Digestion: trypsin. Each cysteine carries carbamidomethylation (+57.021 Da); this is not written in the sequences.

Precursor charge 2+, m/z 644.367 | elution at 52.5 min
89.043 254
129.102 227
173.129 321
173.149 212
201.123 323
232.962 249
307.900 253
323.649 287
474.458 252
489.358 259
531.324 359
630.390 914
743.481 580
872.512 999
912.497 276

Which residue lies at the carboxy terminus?
The residue is lysine (K).

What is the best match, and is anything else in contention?
ISSQELVVERK (firm)

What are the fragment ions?
y1-H2O at 129.102 | a2 at 173.129 | b2 at 201.123 | y4 at 531.324 | y5 at 630.390 | y6 at 743.481 | y7 at 872.512

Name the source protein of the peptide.
Polymer-forming cytoskeletal family protein (CV728_08170, A0A2T6VND7, Helicobacter pylori), residues 97 to 107 (other genes whose proteins hold it: 21).

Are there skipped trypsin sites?
Yes; the enzyme missed 1, after R10.